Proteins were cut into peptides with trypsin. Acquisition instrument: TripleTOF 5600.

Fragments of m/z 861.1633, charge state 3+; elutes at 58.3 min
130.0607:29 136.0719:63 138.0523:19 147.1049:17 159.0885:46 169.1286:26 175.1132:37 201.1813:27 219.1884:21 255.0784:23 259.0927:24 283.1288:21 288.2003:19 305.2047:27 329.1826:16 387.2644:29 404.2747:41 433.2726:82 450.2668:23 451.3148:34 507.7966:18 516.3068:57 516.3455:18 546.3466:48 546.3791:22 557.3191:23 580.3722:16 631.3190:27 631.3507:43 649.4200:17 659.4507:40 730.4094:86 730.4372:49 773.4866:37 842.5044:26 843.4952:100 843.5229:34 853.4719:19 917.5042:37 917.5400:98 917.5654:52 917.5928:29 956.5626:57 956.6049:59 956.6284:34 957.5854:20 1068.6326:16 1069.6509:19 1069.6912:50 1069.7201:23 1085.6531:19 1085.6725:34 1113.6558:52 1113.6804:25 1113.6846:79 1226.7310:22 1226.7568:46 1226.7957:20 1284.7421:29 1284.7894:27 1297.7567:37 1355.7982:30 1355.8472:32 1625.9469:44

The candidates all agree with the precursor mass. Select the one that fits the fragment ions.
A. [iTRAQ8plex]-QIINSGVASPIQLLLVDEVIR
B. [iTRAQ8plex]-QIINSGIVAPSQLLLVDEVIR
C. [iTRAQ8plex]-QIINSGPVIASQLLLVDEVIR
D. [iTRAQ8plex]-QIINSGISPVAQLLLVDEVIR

Option C.

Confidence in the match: 99%
Fragment matches: y2 at 288.2003; internal SQL at 329.1826; y3 at 387.2644; b1 at 433.2726; y4 at 516.3068; b2 at 546.3466; y5 at 631.3507; b3 at 659.4507; y6 at 730.4094; b4 at 773.4866; b5-H2O at 842.5044; y7 at 843.4952; b6 at 917.5400; y8 at 956.5626; y9 at 1069.6509; a8 at 1085.6531; b8 at 1113.6558; b9 at 1226.7310; y11 at 1284.7421; b10 at 1297.7567; y12 at 1355.7982; b13 at 1625.9469